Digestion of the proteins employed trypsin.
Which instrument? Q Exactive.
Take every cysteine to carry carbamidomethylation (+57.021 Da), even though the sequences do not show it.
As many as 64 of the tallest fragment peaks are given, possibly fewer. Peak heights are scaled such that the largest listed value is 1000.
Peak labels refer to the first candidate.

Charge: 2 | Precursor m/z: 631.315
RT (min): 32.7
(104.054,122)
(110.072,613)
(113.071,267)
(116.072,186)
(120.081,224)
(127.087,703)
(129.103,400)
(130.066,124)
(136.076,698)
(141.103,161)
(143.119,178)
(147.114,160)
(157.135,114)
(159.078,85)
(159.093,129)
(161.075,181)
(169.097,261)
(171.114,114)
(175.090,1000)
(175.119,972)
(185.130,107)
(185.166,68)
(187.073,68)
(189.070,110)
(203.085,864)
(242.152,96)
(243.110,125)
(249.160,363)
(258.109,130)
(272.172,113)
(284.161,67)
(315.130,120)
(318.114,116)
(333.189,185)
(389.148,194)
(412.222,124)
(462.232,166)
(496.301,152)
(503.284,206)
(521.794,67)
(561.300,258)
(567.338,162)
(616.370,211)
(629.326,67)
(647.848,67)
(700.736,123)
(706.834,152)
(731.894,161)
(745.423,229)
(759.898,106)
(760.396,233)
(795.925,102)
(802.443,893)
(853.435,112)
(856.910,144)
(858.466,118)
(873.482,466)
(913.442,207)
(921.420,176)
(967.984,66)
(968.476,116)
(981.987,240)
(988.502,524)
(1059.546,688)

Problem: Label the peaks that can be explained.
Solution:
mz,ion
175.119,y1 +R
333.189,y3 +SA
462.232,y4 +E
561.300,y5 +V
745.423,y7 +IA
802.443,y8 +G
873.482,y9 +A
988.502,y10 +D
1059.546,y11 +A
203.085,b2 +AM
389.148,b4 +AD
175.090,a2
143.119,int GI-CO
157.135,int IA-CO
159.078,int SA
171.114,int GI
185.130,int IA
187.073,int AD
242.152,int AGI
258.109,int ADA
315.130,int ADAG
318.114,int MAD
104.054,imm M

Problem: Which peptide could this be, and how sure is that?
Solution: AMADAGIAVESAR
Est. probability: 0.99

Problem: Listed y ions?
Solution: y1, y3, y4, y5, y7, y8, y9, y10 and y11.

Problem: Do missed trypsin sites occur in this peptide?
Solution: No, none.

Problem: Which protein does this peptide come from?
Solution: Glutamine synthetase (FRAAL6426, Q0RBY1), residues 202 to 214.